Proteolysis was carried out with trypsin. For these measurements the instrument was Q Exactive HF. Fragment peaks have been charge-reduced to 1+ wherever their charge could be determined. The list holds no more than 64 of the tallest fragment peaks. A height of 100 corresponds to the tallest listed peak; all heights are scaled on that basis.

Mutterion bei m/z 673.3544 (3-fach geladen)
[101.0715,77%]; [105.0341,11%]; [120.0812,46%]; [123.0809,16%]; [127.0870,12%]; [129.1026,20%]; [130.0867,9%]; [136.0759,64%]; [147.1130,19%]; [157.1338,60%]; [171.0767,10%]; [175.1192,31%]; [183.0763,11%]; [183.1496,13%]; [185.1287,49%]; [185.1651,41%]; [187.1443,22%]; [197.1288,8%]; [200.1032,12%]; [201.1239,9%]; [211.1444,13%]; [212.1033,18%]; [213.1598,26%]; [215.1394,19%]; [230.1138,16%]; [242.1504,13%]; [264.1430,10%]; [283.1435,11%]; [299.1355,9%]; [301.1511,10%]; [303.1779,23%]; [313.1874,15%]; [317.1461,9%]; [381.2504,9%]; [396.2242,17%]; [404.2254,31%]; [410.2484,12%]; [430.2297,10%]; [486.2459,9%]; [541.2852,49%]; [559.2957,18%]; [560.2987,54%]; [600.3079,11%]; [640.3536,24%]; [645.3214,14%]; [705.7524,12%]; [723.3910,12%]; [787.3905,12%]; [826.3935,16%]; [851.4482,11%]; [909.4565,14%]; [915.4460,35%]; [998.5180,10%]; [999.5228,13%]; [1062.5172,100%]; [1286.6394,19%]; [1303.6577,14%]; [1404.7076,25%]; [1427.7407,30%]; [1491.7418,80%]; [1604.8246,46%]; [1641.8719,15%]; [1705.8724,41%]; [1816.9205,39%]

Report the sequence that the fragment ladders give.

Precursor record: m/z 673.3544 | charge 3+ | neutral mass 2017.041 Da.

Reading from the C-terminal end, the y series starts at water plus a proton (19.018):
y1 175.1192: +156.1014 = R
y2 303.1779: +128.0587 = Q
y3 404.2254: +101.0475 = T
y4 541.2852: +137.0598 = H
y5 640.3536: +99.0684 = V
y6 787.3905: +147.0369 = M(+15.99)
y7 915.4460: +128.0555 = Q
y8 1062.5172: +147.0712 = F
y10 1303.6577: +241.1405 = a gap that may be L/I + Q (this step gives no order)
y11 1404.7076: +101.0499 = T
y12 1491.7418: +87.0342 = S
y13 1604.8246: +113.0828 = L/I
y14 1705.8724: +101.0478 = T
Interval from the last y ion to the full peptide (MH+): 312.18 = residues left unassigned

The b ions, taken from the N-terminus, build up from a proton (1.007):
b2 185.1287: +184.1214 = a gap that may be A + L/I (this step gives no order)
b3 313.1874: +128.0587 = Q

From these steps alone: [184.1214]QTLST[241.1405]FQM(ox)VHTQR. L is written for L/I.

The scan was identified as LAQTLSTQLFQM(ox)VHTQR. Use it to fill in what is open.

184.1214: LA, 184.121 by calculation
241.1405: QL, 241.143 by calculation
Whole peptide: calculated 2017.041 Da, measured 2017.041.

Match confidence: 0.99
Annotated peaks:
1062.5172 → y8
1491.7418 → y12
101.0715 → immonium Q
157.1338 → a2
185.1287 → b2
541.2852 → y4
1604.8246 → y13
120.0812 → immonium F
1705.8724 → y14
915.4460 → y7
404.2254 → y3
175.1192 → y1
1427.7407 → y12-CH4SO
1404.7076 → y11
640.3536 → y5
303.1779 → y2
187.1443 → int TL-CO
1286.6394 → y10-NH3
215.1394 → int TL
212.1033 → int QT-H2O
396.2242 → b4-H2O
230.1138 → int QT
313.1874 → b3
1641.8719 → y14-CH4SO
1303.6577 → y10
242.1504 → int QL
200.1032 → int AQ
787.3905 → y6
723.3910 → y6-CH4SO
851.4482 → y7-CH4SO
301.1511 → int AQT
998.5180 → y8-CH4SO
430.2297 → int QTLS
317.1461 → int STQ
201.1239 → int LS
299.1355 → int STQ-H2O
197.1288 → int TL-H2O